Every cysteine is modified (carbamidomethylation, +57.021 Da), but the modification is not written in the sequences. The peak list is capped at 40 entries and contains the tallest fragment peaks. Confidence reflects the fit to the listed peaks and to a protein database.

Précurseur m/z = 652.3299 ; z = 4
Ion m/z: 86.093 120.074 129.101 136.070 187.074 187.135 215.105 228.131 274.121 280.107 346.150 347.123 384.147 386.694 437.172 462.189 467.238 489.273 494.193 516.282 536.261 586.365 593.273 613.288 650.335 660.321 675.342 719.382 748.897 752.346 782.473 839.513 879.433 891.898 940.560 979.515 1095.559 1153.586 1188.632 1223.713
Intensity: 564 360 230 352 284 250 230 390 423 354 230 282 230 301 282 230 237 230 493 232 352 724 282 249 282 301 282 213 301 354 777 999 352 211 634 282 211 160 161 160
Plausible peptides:
  GGLVLWCFQGVSDSCTGPVNALIR, probability 60%
Observed mass: 2605.290 Da
Peaks accounted for: b3 (228.131); y5 (586.365); y7 (782.473); y8 (839.513); y9 (940.560)

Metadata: The sample was prepared from Homo sapiens. Digestion of the proteins employed trypsin. MS instrument: TripleTOF 5600.